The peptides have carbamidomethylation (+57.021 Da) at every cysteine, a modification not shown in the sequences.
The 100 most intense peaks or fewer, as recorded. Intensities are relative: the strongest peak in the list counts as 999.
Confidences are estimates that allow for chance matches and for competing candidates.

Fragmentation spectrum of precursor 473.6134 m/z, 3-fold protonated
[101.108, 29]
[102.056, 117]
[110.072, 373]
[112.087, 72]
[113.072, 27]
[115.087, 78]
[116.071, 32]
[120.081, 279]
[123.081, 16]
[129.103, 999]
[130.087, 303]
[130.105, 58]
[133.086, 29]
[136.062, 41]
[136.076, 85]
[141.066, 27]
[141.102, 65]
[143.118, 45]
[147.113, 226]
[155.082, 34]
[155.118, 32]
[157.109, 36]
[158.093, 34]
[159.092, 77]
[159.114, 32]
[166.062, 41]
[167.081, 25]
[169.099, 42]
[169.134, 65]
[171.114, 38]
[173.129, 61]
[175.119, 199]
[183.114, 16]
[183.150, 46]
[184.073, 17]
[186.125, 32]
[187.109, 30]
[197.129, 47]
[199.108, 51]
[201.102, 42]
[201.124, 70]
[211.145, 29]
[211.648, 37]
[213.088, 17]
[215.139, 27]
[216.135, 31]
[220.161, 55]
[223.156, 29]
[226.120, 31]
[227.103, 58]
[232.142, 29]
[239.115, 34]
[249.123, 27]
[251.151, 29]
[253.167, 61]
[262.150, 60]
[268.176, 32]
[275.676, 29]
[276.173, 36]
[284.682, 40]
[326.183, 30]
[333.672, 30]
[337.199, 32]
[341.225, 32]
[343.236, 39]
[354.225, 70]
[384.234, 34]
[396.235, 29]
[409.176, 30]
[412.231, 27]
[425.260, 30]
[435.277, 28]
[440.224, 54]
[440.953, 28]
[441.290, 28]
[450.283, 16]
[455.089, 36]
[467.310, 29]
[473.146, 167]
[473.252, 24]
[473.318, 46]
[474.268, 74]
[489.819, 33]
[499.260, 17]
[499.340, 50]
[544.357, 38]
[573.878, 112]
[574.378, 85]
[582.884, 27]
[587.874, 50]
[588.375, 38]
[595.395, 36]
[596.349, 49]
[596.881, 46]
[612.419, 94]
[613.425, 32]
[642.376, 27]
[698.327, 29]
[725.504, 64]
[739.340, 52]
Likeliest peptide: KRS(ph)IELLRPVK
Confidence in the match: secure, 99%
Not ruled out: none found
Modifications: phosphorylation on S3
Formula: C60H112N19O18P
Mass error: +0.9 ppm
Backbone bonds with an ion: 5 of 10
Observed mass: 1417.818 Da
Marked peaks: 147.113 = y1, 343.236 = y3, 499.340 = y4, 612.419 = y5, 725.504 = y6, 129.103 = y1-H2O, 130.087 = y1-NH3, 595.395 = y5-NH3, 596.881 = y10-H3PO4²⁺, 268.176 = b2-NH3, 354.225 = b3-H3PO4, 467.310 = b4-H3PO4, 596.349 = b5-H3PO4, 489.819 = b8-H3PO4²⁺, 587.874 = b10-H3PO4²⁺, 101.108 = a1, 440.953 = p-H3PO4³⁺, 102.056 = immonium E, 112.087 = immonium R-NH3, 130.105 = y1-H2O isotope, 441.290 = p-H3PO4³⁺ isotope, 588.375 = b10-H3PO4²⁺ isotope, 613.425 = y5 isotope

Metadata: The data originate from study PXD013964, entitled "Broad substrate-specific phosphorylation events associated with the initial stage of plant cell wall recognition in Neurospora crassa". In terms of species, the sample is from Neurospora crassa. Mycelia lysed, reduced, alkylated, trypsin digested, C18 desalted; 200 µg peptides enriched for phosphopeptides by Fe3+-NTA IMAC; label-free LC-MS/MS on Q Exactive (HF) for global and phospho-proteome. Protease used: trypsin.